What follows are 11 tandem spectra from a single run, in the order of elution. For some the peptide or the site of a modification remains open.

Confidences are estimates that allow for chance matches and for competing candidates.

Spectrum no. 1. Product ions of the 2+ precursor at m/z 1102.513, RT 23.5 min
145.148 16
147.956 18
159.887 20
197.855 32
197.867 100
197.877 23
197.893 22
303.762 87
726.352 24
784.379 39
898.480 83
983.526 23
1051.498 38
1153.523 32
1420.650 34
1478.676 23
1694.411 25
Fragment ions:
784.38: y8
1051.50: y11
1478.68: y16
726.35: b8
1153.52: b13
1420.65: b16
First choice: GETGPAGRP[+15.9949]GEAGPP[+15.9949]GP[+15.9949]P[+15.9949]GPAGEK (prob. 20%) / GETGPAGRP[+15.9949]GEAGPP[+15.9949]GPP[+15.9949]GP[+15.9949]AGEK (prob. 20%) / anything else (prob. 60%)

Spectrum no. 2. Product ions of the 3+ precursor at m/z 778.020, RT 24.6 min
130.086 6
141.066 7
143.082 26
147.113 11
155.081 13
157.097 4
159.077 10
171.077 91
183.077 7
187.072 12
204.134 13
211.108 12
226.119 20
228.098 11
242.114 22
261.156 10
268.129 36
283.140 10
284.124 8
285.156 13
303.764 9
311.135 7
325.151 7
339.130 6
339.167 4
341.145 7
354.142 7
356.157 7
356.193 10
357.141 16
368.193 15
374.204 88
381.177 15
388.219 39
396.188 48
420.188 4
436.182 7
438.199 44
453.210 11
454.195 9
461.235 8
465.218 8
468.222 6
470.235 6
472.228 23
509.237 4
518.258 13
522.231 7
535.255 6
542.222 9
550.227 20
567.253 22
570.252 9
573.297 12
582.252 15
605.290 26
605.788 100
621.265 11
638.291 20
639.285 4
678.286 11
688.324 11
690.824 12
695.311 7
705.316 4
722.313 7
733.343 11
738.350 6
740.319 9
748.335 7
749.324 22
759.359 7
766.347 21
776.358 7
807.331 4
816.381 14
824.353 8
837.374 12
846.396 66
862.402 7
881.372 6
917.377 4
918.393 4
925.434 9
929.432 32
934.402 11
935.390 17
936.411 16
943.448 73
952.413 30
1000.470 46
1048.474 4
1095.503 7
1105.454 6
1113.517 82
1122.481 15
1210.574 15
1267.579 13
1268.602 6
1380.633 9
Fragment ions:
147.11: y1
204.13: y2
261.16: y3
374.20: y4
461.24: y5
518.26: y6
605.29: y7
733.34: y9
846.40: y10
943.45: y11
472.23: y11(2+)
1000.47: y12
1113.52: y13
1210.57: y14
605.79: y14(2+)
1380.63: y16
690.82: y16(2+)
187.07: b2
357.14: b4
454.20: b5
582.25: b6
824.35: b9
881.37: b10
952.41: b11
1122.48: b13
130.09: y1-NH3
356.19: y4-H2O
925.43: y11-H2O
1095.50: y13-H2O
339.13: b4-H2O
436.18: b5-H2O
621.27: b7-H2O
807.33: b9-NH3
934.40: b11-H2O
935.39: b11-NH3
1105.45: b13-NH3
159.08: a2
143.08: P[+15.9949]G-CO internal
155.08: GP internal
171.08: P[+15.9949]G internal
211.11: PP[+15.9949] internal
226.12: PQ internal
228.10: P[+15.9949]GG internal
242.11: GAP[+15.9949] internal
268.13: P[+15.9949]GP internal
283.14: GPQ internal
325.15: GPP[+15.9949]G internal
339.17: AP[+15.9949]GP internal
381.18: P[+15.9949]GPP[+15.9949] internal
396.19: P[+15.9949]GPQ internal
438.20: P[+15.9949]GPP[+15.9949]G internal
453.21: P[+15.9949]GPQG internal
468.22: PQGNA internal
509.24: P[+15.9949]GPP[+15.9949]GA internal
535.26: P[+15.9949]GPP[+15.9949]GP internal
567.25: P[+15.9949]GPQGN internal
First choice: GEP[+15.9949]GPQGNAGAP[+15.9949]GPP[+15.9949]GPP[+15.9949]GASGSP[+15.9949]GGK (prob. 70%) / anything else (prob. 30%)

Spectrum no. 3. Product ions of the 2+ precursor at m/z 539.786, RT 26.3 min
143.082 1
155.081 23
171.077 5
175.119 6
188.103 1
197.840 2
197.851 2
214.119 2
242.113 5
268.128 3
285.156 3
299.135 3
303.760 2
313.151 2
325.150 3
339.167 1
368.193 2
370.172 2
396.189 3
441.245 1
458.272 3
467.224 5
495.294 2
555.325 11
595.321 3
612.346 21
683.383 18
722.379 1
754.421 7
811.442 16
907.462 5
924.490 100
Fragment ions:
175.12: y1
458.27: y4
555.33: y5
612.35: y6
683.38: y7
754.42: y8
811.44: y9
924.49: y10
155.08: b2
268.13: b3
325.15: b4
396.19: b5
467.22: b6
441.25: y4-NH3
595.32: y6-NH3
907.46: y10-NH3
368.19: a5
143.08: AA internal
171.08: P[+15.9949]G internal
242.11: P[+15.9949]GA internal
313.15: P[+15.9949]GAA internal
339.17: PP[+15.9949]GA internal
370.17: P[+15.9949]GAAG internal
First choice: GPP[+15.9949]GAAGPP[+15.9949]GLR (prob. 75%) / anything else (prob. 25%)

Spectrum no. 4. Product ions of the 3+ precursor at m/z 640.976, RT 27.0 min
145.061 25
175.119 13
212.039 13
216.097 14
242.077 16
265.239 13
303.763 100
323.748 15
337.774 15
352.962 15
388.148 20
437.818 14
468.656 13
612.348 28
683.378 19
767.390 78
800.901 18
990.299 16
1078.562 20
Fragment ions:
175.12: y1
612.35: y6
683.38: y7
1078.56: y12
767.39: y16(2+)
388.15: b5
242.08: b3-H2O
145.06: a2
216.10: SGA internal
First choice: GDSGAP[+15.9949]GERGPP[+15.9949]GAAGPP[+15.9949]GLR (prob. 35%) / anything else (prob. 65%)

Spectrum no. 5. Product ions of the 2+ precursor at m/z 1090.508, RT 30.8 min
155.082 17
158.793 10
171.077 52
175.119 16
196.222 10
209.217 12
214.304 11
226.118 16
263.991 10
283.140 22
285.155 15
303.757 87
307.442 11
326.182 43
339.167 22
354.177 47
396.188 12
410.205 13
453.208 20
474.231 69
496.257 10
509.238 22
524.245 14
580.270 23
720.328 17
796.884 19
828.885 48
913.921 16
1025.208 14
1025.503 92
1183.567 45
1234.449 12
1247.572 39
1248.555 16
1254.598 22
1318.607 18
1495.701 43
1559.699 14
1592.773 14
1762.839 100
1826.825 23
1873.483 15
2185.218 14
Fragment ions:
175.12: y1
474.23: y4
1247.57: y12
1318.61: y13
1559.70: y16
828.89: y17(2+)
1826.83: y19
913.92: y19(2+)
155.08: b2
226.12: b3
283.14: b4
354.18: b5
524.25: b7
1025.50: y10-CH4SO
1183.57: y12-CH4SO
1592.77: y17-CH4SO
796.88: y17-CH4SO(2+)
1762.84: y19-CH4SO
326.18: a5
339.17: AP[+15.9949]GP internal
410.21: PAGAP[+15.9949] internal
509.24: P[+15.9949]GPP[+15.9949]GA internal
First choice: GPAGAP[+15.9949]GPP[+15.9949]GAAGTP[+15.9949]GLQGM[+15.9949]P[+15.9949]GER (prob. 40%) / anything else (prob. 60%)

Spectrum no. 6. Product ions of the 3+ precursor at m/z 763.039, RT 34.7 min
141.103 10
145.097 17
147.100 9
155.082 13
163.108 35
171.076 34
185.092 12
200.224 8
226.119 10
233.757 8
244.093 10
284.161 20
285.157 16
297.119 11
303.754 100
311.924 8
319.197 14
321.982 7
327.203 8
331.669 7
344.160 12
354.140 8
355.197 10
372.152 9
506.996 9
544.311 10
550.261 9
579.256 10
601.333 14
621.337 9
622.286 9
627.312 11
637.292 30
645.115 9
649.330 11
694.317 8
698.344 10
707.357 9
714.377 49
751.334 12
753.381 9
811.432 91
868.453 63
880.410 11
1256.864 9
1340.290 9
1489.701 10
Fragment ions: -
First choice: not identified

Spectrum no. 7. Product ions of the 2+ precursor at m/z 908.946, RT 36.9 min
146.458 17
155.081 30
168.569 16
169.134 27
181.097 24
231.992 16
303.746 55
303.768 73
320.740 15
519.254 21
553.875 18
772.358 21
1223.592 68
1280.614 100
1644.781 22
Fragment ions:
772.36: y8
1223.59: y13
1280.61: y14
155.08: b2
1644.78: y18-H2O
519.25: b6-H2O
First choice: GPP[+15.9949]GP[+15.9949]VGPP[+15.9949]GLAGPP[+15.9949]GESGR (prob. 30%) / anything else (prob. 70%)

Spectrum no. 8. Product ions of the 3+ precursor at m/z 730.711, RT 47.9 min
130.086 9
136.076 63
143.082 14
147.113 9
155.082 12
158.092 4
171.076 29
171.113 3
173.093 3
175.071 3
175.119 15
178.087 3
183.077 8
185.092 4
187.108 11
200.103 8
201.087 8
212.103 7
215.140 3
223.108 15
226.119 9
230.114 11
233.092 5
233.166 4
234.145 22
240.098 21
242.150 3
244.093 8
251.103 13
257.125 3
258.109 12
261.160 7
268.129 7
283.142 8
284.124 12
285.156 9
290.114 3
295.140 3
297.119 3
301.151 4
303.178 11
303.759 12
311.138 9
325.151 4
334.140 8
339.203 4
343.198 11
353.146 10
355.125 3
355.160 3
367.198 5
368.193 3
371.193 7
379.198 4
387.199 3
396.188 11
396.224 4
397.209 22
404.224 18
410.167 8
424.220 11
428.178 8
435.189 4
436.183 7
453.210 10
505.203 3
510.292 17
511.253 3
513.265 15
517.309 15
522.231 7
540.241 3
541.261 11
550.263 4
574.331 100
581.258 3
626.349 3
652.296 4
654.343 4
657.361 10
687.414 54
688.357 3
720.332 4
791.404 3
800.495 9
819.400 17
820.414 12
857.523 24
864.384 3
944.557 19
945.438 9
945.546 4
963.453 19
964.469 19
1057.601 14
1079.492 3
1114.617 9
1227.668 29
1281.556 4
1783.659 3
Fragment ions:
175.12: y1
303.18: y3
404.22: y4
517.31: y5
574.33: y6
687.41: y7
800.50: y8
857.52: y9
944.56: y10
1057.60: y11
1114.62: y12
1227.67: y13
258.11: b3
540.24: b6
864.38: b10
963.45: b11
158.09: y1-NH3
387.20: y4-NH3
240.10: b3-H2O
297.12: b4-H2O
522.23: b6-H2O
945.44: b11-H2O
230.11: a3
268.13: P[+15.9949]GP internal
283.14: GPQ internal
284.12: P[+15.9949]GP[+15.9949] internal
325.15: GPP[+15.9949]G internal
343.20: ITGA internal
355.16: SP[+15.9949]GP internal
367.20: PP[+15.9949]GV internal
371.19: P[+15.9949]SGL internal
396.19: P[+15.9949]GPQ internal
428.18: P[+15.9949]GP[+15.9949]SG internal
453.21: P[+15.9949]GPQG internal
541.26: P[+15.9949]GP[+15.9949]SGL internal
550.26: P[+15.9949]GPQGP internal
First choice: GSP[+15.9949]GPQGPP[+15.9949]GVP[+15.9949]GP[+15.9949]SGLIGITGAR (prob. 70%) / anything else (prob. 30%)

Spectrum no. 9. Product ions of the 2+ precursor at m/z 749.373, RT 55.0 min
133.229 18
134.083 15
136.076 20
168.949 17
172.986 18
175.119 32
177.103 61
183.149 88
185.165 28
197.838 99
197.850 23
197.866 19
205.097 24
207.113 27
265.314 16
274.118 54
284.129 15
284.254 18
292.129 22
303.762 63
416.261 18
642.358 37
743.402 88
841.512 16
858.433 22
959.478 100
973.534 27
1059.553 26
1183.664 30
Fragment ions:
175.12: y1
416.26: y3
642.36: y5
743.40: y6
858.43: y7
959.48: y8
205.10: b2
292.13: b3
274.12: b3-H2O
177.10: a2
First choice: GFSFVTDTPELQR isolated at M+1 (prob. 99%)
Elemental formula: C67H101N17O22; Source protein: Nebulette (NEBL, A0A3Q2HJT7); Location: 97-109; Organism: Equus caballus

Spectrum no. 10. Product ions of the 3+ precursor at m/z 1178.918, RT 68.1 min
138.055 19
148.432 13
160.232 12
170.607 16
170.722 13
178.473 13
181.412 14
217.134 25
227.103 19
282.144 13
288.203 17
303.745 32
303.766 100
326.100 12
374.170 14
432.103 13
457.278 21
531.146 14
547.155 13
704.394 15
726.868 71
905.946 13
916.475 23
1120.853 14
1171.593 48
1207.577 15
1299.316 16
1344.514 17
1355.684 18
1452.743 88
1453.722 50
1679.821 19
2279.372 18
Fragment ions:
288.20: y2
704.39: y6
916.48: y8
1171.59: y11
1355.68: y13
1452.74: y14
726.87: y14(2+)
282.14: PPS internal
374.17: PFE internal
First choice: QVVSVVQDEEAGLPFEAGPEPPSPASPDSVTELR isolated at M+1 (prob. 60%) / anything else (prob. 40%)

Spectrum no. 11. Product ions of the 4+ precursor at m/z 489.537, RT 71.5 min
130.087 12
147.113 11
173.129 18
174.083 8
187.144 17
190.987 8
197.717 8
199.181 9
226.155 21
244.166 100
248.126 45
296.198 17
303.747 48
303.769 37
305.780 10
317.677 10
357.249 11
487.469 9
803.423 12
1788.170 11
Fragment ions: -
First choice: not identified

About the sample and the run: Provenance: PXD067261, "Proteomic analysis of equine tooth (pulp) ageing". The sample comes from Equus caballus. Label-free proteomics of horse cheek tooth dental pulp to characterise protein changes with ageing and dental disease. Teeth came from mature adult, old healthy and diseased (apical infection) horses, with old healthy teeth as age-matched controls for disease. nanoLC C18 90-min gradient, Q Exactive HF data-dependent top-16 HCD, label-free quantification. The sample: material: dental pulp of cheek tooth; extract: guanidine hydrochloride extract. Enzyme used for proteolysis: trypsin. The data come from Q Exactive HF.